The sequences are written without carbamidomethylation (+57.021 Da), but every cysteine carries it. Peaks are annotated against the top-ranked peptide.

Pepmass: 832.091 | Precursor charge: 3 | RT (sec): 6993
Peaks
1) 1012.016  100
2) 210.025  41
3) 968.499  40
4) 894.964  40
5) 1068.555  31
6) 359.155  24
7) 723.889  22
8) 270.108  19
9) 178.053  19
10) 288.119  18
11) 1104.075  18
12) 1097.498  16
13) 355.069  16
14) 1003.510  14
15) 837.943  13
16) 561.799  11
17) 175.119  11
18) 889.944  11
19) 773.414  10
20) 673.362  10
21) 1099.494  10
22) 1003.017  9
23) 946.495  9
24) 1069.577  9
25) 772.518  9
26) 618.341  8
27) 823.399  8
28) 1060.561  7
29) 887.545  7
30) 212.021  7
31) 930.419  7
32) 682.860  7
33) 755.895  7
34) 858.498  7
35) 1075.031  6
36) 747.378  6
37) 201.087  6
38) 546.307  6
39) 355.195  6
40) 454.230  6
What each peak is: [(175.119, "y1 +R"), (772.518, "y6"), (887.545, "y7 +D"), (673.362, "y12^2+"), (723.889, "y13^2+ +T"), (773.414, "y14^2+ +V"), (837.943, "y15^2+ +E"), (894.964, "y16^2+ +N"), (968.499, "y17^2+ +F"), (1012.016, "y18^2+ +S"), (1068.555, "y19^2+ +L"), (1104.075, "y20^2+ +A"), (288.119, "b3 +ASE"), (359.155, "b4 +A"), (1003.017, "y18-H2O^2+"), (1003.510, "y18-NH3^2+"), (270.108, "b3-H2O"), (454.230, "b5-H2O"), (201.087, "int(EA)")]
Peptide candidates:
- ASEALSFNEVTSGAQDDLRKVTR: 99%
Elemental formula: C104H172N32O39
Explained intensity: 65%
Cleavages seen: 12 of 22
From protein: Mitochondrial inner membrane m-AAA protease component paraplegin (SPG7, Q9UQ90)
Residues: 634-656
Order not fixed by the main ion series: A1-E3, S12-D16, L18-T22

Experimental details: Species listed for the study: Homo sapiens and Mus musculus. Protein cleavage by trypsin. MS used: Q Exactive.